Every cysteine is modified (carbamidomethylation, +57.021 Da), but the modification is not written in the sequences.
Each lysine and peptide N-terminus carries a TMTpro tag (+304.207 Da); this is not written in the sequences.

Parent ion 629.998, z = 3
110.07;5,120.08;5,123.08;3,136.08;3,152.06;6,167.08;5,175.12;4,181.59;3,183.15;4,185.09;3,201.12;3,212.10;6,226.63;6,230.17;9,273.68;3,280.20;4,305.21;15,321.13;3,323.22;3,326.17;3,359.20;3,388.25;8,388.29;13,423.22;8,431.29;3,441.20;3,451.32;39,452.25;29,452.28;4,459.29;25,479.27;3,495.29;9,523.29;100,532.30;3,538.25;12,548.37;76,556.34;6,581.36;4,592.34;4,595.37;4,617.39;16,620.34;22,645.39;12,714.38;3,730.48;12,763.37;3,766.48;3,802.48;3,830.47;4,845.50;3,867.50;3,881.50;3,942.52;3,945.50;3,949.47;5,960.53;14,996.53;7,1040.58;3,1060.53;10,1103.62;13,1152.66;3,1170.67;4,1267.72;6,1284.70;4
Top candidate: M(+15.99)APPIDDLS(+79.97)PK (0.99)
PTMs: oxidation on M1 and phosphorylation on S9
Bond coverage: 8 of 10
Protein: PHD finger protein 3 (Phf3, B2RQG2)
Measured neutral mass: 1886.972 Da
Residues whose order the peaks leave open: P4-I5, L8-S9
Fragment matches:
* 523.29 = b2
* 548.37 = y2
* 451.32 = y1
* 452.25 = b1
* 459.29 = b2-CH4SO
* 620.34 = b3
* 617.39 = y3-H3PO4
* 305.21 = intact tag
* 960.53 = y6-H3PO4
* 730.48 = y4-H3PO4
* 538.25 = internal-PPIDD
* 1060.53 = b7
* 495.29 = a2
* 423.22 = internal-PPID
* 996.53 = b7-CH4SO
* 556.34 = b3-CH4SO
* 1267.72 = y9-H3PO4
* 830.47 = b5
* 1170.67 = y8-H3PO4
* 592.34 = a3
* 845.50 = y5-H3PO4
* 945.50 = b6
* 441.20 = internal-PIDD
* 802.48 = a5
* 326.17 = internal-PID
* 881.50 = b6-CH4SO
* 766.48 = b5-CH4SO

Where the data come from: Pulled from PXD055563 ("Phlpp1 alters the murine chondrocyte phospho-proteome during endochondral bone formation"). Species: Mus musculus. Sample conditions: material: chondrocytes; extract: phosphopeptide enriched (Fe-NTA); fraction: 07. Peptides were generated by digestion with trypsin. Spectrometer: Orbitrap Fusion Lumos.